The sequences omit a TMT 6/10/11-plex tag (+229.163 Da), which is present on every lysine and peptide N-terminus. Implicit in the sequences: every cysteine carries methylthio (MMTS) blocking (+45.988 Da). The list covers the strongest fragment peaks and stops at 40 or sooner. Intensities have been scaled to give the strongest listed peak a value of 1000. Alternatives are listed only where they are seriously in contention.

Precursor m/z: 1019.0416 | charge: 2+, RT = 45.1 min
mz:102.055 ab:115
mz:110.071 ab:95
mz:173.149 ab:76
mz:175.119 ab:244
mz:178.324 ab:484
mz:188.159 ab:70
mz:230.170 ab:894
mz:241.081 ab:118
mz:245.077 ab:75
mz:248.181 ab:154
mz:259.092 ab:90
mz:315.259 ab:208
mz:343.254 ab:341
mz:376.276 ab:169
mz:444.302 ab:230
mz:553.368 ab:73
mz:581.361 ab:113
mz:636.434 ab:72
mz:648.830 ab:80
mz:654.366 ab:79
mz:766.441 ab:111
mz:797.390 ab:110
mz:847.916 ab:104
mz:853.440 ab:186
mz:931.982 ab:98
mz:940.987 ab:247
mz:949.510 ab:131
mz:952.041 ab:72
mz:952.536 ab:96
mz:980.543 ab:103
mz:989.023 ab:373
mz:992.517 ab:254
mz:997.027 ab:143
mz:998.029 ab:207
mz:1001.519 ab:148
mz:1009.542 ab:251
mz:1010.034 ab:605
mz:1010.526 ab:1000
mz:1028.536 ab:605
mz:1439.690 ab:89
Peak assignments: 175.119 y1; 1009.542 y8; 797.390 y13(2+); 847.916 y14(2+); 343.254 b1; 444.302 b2; 581.361 b3; 766.441 b5; 1028.536 b7; 931.982 b14(2+); 992.517 y8-17; 1439.690 y12-17; 648.830 b9-17(2+); 315.259 a1; 553.368 a3; 1010.034 parent-18(2+); 1010.526 parent-17(2+); 245.077 internal DE; 102.055 imm(E); 110.071 imm(H); 230.170 cleaved tag
Proposed peptides:
1) ITHGQFDERYVLSSR, probability 0.90
Modifications: only the fixed ones; Chemical formula: C87[13C]4H142N25[15N]O27; Precursor error: +2.2 ppm; Bonds covered: 6 of 14; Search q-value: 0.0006; Taxon: Mus musculus; Observed mass: 2036.069 Da

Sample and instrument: The sample derives from Mus musculus. Conditions of this sample: strain: C57BL/6J; material: quadriceps muscle; extract: TiO2 phosphopeptide enrichment (acetyl-lysine flow-through); sex: male; mixed groups: young, aged, aged + Corylin, pooled reference. The enzyme used for digestion was trypsin. Mass spectrometer used: Orbitrap Fusion Lumos.